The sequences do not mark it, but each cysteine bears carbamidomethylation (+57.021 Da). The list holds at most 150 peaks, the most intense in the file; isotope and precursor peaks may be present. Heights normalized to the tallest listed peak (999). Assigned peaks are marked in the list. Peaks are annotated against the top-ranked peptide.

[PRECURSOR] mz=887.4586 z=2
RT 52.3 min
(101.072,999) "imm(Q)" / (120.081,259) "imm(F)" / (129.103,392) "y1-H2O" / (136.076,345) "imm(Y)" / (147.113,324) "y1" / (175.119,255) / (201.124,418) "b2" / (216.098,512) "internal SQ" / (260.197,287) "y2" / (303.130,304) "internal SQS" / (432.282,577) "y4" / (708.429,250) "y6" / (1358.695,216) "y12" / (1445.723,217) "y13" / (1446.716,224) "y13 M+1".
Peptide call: ISQSSSSNFQYITALK [probable]
Modified residues: none
Monoisotopic mass: 1772.8945 Da
Mass error: +4.6 ppm
Intensity explained: 95%
Cleavages seen: 7 of 15
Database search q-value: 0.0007
Measured neutral mass: 1772.903 Da
Peptide ends: one end was not made by the enzyme

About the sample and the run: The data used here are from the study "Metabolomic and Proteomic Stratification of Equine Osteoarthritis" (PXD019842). The sample derives from Equus caballus. The sample: material: synovial fluid; extract: ProteoMiner depleted. Proteins were cut into peptides with trypsin. These spectra were measured on Q Exactive.